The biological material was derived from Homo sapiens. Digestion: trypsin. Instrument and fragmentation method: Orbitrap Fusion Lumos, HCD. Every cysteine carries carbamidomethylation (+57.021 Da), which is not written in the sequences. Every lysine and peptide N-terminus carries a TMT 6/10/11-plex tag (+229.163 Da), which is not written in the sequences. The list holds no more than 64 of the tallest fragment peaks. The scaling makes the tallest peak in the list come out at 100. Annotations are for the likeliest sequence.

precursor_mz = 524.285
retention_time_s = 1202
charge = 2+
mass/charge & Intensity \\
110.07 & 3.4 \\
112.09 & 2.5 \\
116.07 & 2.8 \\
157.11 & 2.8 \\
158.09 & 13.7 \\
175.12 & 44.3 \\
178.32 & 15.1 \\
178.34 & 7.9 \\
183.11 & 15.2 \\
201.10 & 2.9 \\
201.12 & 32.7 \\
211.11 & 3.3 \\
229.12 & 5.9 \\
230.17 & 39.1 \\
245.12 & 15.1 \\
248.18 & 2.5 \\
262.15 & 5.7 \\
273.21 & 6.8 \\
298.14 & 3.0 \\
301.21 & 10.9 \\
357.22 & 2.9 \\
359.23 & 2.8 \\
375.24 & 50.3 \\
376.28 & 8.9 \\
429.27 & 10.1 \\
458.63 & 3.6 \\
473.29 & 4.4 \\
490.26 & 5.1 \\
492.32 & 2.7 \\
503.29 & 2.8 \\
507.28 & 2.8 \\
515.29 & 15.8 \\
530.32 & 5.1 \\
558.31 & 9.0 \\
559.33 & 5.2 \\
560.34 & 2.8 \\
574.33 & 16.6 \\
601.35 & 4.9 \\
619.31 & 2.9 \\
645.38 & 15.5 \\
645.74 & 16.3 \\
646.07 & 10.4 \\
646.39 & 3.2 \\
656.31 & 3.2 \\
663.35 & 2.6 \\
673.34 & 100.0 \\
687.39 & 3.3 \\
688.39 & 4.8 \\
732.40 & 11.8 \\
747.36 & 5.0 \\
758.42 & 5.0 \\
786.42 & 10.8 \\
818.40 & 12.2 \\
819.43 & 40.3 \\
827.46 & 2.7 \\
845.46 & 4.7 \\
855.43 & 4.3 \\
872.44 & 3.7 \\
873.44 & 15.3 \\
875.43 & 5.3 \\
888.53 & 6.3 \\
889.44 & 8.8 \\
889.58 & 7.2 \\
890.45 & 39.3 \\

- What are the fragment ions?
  {"b4": 673.34, "y3": 375.24, "y1": 175.12, "intact tag": 230.17, "int(IS)": 201.12, "prec-H2O++": 515.29, "b6": 873.44, "int(IS-H2O)": 183.11, "y2-NH3": 245.12, "y1-NH3": 158.09, "b1": 301.21, "b5": 786.42, "b2": 429.27, "b3": 558.31, "a1": 273.21, "int(DI)": 229.12, "y2": 262.15, "y4": 490.26, "a3": 530.32, "a5": 758.42, "y6": 747.36, "a6": 845.46, "b4-NH3": 656.31, "y5": 619.31, "y3-H2O": 357.22, "y1-H2O": 157.11, "R-NH3 immonium": 112.09}

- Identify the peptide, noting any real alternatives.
  AQEDISR (very strong)

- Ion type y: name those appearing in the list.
  y1, y2, y3, y4, y5 and y6.

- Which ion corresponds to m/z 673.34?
  What appears at m/z 673.34 is b4, namely the first 4 residues (AQED), charge 1+.